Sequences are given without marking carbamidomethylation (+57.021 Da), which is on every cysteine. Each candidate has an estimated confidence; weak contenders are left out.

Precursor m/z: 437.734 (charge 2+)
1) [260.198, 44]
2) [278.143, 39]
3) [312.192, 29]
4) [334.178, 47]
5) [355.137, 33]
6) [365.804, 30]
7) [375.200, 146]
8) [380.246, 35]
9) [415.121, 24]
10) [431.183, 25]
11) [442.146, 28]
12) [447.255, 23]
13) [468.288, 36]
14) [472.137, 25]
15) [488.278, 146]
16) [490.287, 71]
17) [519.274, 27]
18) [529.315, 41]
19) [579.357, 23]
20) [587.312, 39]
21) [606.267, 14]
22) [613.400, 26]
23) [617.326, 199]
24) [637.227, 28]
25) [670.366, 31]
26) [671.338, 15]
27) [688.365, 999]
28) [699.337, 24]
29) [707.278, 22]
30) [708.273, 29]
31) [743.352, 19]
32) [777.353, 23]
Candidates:
- SVAEIAER (99%)
Modified residues: none; Share of listed intensity explained: 64%; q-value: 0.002; Observed mass: 873.453 Da
Interpreted peaks: y3 (375.200), y4 (488.278), y5 (617.326), y6-NH3 (671.338), y6 (688.365)

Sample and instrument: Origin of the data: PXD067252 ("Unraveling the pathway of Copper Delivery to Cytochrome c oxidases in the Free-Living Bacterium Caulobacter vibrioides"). organism=Caulobacter vibrioides NA1000. Sample conditions: strain: NA1000; material: whole cells. Digested with trypsin. Data acquired on timsTOF Pro.